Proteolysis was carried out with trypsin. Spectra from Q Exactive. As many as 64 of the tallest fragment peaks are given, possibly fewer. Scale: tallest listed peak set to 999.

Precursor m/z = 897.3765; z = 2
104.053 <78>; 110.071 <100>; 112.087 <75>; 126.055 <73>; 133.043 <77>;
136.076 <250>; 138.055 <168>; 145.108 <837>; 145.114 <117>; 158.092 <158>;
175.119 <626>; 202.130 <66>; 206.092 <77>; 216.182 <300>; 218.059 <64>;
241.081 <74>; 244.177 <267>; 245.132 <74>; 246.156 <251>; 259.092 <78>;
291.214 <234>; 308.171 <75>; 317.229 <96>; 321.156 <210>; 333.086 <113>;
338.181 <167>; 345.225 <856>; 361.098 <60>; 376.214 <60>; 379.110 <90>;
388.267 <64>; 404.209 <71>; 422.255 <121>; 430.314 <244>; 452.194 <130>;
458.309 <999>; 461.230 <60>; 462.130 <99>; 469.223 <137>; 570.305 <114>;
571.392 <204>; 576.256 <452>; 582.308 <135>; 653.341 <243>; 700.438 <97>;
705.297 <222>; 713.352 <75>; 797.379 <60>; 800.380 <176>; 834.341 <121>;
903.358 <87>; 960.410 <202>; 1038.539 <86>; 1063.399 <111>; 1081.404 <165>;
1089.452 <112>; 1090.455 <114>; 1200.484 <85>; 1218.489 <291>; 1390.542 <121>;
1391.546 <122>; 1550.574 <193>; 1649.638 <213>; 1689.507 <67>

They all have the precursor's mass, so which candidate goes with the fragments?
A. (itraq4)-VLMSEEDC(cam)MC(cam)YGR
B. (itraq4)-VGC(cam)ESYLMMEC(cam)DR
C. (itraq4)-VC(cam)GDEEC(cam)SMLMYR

(itraq4)-VC(cam)GDEEC(cam)SMLMYR (C). Totals of matched b and y ions: 3 for A, 4 for B and 18 for C.

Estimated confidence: 0.99
Peak annotations:
104.053 M immonium
112.087 R-NH3 immonium
133.043 C(cam) immonium
136.076 Y immonium
145.108 tag ion
158.092 y1-NH3
175.119 y1
216.182 a1
218.059 C(cam)G internal
241.081 EE-H2O internal
244.177 b1
245.132 ML internal
259.092 EE internal
321.156 y2-NH3
333.086 C(cam)GD internal
338.181 y2
361.098 C(cam)SM-H2O internal
376.214 a2
379.110 C(cam)SM internal
404.209 b2
452.194 y3-NH3
461.230 b3
462.130 C(cam)GDE internal
469.223 y3
576.256 b4
582.308 y4
705.297 b5
713.352 y5
800.380 y6
834.341 b6
960.410 y7
1063.399 b8-H2O
1081.404 b8
1089.452 y8
1090.455 y8 13C
1200.484 y9-H2O
1218.489 y9
1390.542 y11
1391.546 y11 13C
1550.574 y12